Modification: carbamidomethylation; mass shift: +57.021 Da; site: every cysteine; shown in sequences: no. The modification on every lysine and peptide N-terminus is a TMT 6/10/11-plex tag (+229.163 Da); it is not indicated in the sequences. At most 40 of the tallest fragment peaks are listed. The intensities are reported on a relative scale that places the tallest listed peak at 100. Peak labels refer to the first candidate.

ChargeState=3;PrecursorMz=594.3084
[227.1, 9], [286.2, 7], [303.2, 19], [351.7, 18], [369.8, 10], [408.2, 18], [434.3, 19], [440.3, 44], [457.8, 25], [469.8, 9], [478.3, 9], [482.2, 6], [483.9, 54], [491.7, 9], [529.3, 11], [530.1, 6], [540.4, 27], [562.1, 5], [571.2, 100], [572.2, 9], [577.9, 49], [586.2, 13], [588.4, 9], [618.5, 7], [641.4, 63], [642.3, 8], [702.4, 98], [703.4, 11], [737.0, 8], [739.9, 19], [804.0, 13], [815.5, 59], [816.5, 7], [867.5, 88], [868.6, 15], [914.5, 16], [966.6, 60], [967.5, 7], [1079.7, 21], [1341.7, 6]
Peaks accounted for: 303.2 [y2], 440.3 [y3], 702.4 [y5], 351.7 [y5^2+], 815.5 [y6], 408.2 [y6^2+], 914.5 [y7], 457.8 [y7^2+], 478.3 [b2], 641.4 [b3], 369.8 [b4^2+], 867.5 [b5], 434.3 [b5^2+], 966.6 [b6], 483.9 [b6^2+], 1079.7 [b7], 540.4 [b7^2+], 1341.7 [b9], 739.9 [b10^2+], 804.0 [b11^2+], 571.2 [y4 or y9^2+], 588.4 [p-H2O^3+], 642.3 [b3 isotope], 703.4 [y5 isotope], 816.5 [y6 isotope], 868.6 [b5 isotope], 967.5 [b6 isotope]
Putative peptide: TFYPEVLMMHQR (0.99)
Formula: C78[13C]4H126N19[15N]O20S2
Precursor error: +1.7 ppm
Explained intensity: 85%
Protein: Zinc finger protein 217 (ZNF217, O75362)
Species: Homo sapiens
Order not shown by the fragments: T1-F2

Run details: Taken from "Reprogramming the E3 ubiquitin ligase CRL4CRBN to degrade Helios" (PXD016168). Organism of origin: Homo sapiens. Experimental condition: run type: fraction series; strain: Jurkat; material: cells; health: T-cell acute lymphoblastic leukemia cell line; time: 4 hours; tmt channels: vehicle (DMSO) x3, ALV1 1 µM, ALV2 1 µM; fraction: 22. The enzyme used for digestion was trypsin. Acquisition: CID on Orbitrap Fusion Lumos. Fragment tolerance: 0.5 m/z.